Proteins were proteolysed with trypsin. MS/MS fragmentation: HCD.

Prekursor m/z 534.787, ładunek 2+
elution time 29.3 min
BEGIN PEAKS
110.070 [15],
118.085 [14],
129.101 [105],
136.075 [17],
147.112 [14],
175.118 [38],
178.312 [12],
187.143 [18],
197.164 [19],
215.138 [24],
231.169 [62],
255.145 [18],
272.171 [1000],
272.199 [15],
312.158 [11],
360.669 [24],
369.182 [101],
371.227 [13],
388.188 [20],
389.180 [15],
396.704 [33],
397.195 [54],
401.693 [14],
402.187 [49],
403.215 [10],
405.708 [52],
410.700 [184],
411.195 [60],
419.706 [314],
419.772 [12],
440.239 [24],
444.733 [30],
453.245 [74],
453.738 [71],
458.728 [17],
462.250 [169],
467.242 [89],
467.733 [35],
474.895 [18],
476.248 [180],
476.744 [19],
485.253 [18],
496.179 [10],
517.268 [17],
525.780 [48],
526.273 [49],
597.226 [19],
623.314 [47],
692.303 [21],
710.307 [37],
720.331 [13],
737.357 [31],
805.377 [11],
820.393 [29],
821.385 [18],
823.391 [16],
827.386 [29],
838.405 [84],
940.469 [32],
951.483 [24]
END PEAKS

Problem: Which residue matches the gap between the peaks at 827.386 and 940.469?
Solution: They sit 113.083 apart, and that matches leucine or isoleucine (L/I) (residue mass 113.084).

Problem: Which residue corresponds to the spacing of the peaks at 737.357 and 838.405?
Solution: They sit 101.048 apart, and that matches threonine (T) (residue mass 101.048).

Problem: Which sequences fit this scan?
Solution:
- KIEDHNTLV (confidence 99%)

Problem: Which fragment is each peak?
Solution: 419.706 b7²⁺; 410.700 b7-H2O²⁺; 476.248 b8²⁺; 369.182 b6²⁺; 467.242 b8-H2O²⁺; 838.405 b7; 231.169 y2; 411.195 b7-NH3²⁺; 526.273 p-NH3²⁺; 525.780 p-H2O²⁺; 623.314 b5; 467.733 b8-NH3²⁺; 940.469 y8; 737.357 b6; 820.393 b7-H2O; 827.386 y7; 215.138 internal TL; 360.669 b6-NH3²⁺; 951.483 b8; 821.385 b7-NH3; 187.143 internal TL-CO; 110.070 immonium H; 118.085 y1; 371.227 b3; 720.331 b6-NH3; 312.158 b5²⁺; 496.179 internal EDHN